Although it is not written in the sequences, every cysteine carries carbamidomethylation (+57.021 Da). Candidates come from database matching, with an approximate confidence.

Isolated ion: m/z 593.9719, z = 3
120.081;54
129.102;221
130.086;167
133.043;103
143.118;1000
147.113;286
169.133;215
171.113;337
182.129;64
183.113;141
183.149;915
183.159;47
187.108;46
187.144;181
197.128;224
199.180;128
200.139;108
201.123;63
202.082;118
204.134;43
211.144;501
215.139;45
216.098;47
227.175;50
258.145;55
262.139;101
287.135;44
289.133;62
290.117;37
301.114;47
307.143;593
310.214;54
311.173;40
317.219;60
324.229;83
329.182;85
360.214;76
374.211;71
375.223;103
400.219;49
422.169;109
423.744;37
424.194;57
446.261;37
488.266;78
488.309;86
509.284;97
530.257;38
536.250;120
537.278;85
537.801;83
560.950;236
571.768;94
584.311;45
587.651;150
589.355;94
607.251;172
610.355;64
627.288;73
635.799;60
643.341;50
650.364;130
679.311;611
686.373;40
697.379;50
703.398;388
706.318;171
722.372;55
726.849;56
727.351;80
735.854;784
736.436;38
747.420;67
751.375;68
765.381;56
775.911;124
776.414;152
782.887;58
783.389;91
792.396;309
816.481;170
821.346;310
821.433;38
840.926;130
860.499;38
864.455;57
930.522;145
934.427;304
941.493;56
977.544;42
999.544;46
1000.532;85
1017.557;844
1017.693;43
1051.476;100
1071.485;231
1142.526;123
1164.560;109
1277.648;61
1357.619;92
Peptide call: VPIISQAHIDVANDCK (99%)
PTMs: only the fixed ones; Calculated monoisotopic mass: 1778.8985 Da; Precursor mass error: -2.6 ppm; Intensity explained: 45%; Protein: Midasin (LOC113494871, A0A7E5VLK3); Residues: 4215-4230; Organism: Trichoplusia ni; Residues whose order the peaks leave open: A12-N13
Peak identities:
735.854  y(13)++
679.311  y(12)++
307.143  y(2)+
821.346  y(7)+
792.396  y(14)++
934.427  y(8)+
147.113  y(1)+
560.950  y(15)+++
1071.485  y(9)+
197.128  b(2)+
129.102  y(1)-H2O+
169.133  a(2)+
607.251  y(5)+
706.318  y(6)+
130.086  y(1)-NH3+
840.926  y(15)++
1142.526  y(10)+
536.250  y(9)++
422.169  y(3)+
133.043  C(cam) immonium
571.768  y(10)++
1357.619  y(12)+
783.389  y(14)-H2O++
329.182  ISQ internal
537.801  b(10)++
324.229  PII internal
727.351  y(13)-H2O++ 13C
627.288  y(11)-NH3++
610.355  PIISQA internal
289.133  y(2)-H2O+
635.799  y(11)++
424.194  SQAH internal
726.849  y(13)-H2O++
310.214  b(3)+
400.219  ISQA internal
301.114  AND internal
287.135  SQA internal
311.173  ISQ-H2O internal
290.117  y(2)-NH3+
423.744  b(8)++

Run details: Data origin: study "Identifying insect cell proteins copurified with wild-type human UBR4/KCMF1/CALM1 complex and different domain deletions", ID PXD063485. Sample: Trichoplusia ni. Sample details: strain: High Five cells; material: purified recombinant human UBR4/KCMF1/CALM1 complex with copurified insect proteins; extract: HisTrap affinity and size-exclusion purification. The digest was prepared with trypsin. The mass spectrometer used was Orbitrap Exploris 480, with HCD as the fragmentation method.